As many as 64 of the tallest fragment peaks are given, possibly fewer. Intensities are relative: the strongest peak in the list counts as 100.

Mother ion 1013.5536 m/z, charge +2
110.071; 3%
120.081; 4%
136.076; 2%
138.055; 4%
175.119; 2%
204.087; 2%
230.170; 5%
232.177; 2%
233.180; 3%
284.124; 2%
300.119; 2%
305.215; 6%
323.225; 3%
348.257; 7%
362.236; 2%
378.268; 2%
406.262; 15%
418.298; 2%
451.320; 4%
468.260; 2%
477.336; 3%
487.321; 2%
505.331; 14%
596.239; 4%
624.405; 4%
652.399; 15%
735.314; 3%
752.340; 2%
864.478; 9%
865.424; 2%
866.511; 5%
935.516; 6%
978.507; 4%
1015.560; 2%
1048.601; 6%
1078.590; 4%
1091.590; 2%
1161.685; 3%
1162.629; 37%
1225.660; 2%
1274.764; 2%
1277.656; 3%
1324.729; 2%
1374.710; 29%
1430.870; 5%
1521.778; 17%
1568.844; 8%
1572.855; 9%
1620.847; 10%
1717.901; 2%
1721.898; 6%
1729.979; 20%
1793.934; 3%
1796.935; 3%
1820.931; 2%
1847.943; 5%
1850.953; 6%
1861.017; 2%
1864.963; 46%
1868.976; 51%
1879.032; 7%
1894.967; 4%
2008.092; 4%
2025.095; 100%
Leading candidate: (tmtpro)-TVFPDAIIIRPSDMF
Confidence: almost certain, 99%
PTMs: a TMTpro tag on the N-terminus
Molecular formula: C88[13C]7H149N19[15N]2O25S
Theoretical neutral mass: 2025.0930 Da
Error: -0.2 ppm
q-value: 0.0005
Protein's organism: Rattus norvegicus
Specificity: one end was not made by the enzyme
Residues whose order the peaks leave open: P11-D13
Interpreted peaks: 596.239 is y5 | 752.340 is y6 | 865.424 is y7 | 978.507 is y8 | 1091.590 is y9 | 1162.629 is y10 | 1277.656 is y11 | 1374.710 is y12 | 1521.778 is y13 | 1620.847 is y14 | 406.262 is b1 | 505.331 is b2 | 652.399 is b3 | 864.478 is b5 | 935.516 is b6 | 1048.601 is b7 | 1161.685 is b8 | 1274.764 is b9 | 1430.870 is b10 | 1729.979 is b13 | 1861.017 is b14 | 735.314 is y6-NH3 | 487.321 is b2-H2O | 378.268 is a1 | 477.336 is a2 | 624.405 is a3 | 284.124 is int. PDA | 300.119 is int. PSD | 120.081 is immonium F | 305.215 is cleaved tag

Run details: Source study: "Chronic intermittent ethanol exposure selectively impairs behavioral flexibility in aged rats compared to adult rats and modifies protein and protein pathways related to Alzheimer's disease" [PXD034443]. Species of origin: Rattus norvegicus. Digestion was done with trypsin. What were the spectra measured on? Q Exactive HF.